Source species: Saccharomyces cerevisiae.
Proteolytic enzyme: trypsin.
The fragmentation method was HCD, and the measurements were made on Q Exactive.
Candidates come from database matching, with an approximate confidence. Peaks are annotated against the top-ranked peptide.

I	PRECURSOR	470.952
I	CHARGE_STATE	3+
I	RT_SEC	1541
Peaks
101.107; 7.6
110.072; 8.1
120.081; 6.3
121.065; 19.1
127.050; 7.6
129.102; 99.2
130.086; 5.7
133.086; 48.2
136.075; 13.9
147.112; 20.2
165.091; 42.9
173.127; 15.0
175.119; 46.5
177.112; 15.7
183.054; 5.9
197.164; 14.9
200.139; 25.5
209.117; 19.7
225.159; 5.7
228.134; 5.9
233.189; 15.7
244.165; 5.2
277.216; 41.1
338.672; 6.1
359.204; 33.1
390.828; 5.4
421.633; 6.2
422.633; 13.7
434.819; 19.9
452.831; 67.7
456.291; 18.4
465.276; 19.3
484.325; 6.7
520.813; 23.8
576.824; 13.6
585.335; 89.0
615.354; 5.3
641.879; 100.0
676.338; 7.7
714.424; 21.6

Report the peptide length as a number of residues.
A total of 12 residues.

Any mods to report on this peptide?
None.

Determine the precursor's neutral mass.
Subtract 1.00728 from the m/z and multiply the result by 3: 1409.834 Da.

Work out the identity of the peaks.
[(175.119, "y1"), (484.325, "y4"), (456.291, "y8²⁺"), (520.813, "y9²⁺"), (585.335, "y10²⁺"), (641.879, "y11²⁺"), (576.824, "y10-NH3²⁺"), (225.159, "b2-NH3"), (177.112, "b3-H2O²⁺"), (101.107, "a1"), (465.276, "precursor-NH3³⁺")]

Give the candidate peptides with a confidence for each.
1) KLEELASRPVIR (confidence 0.99)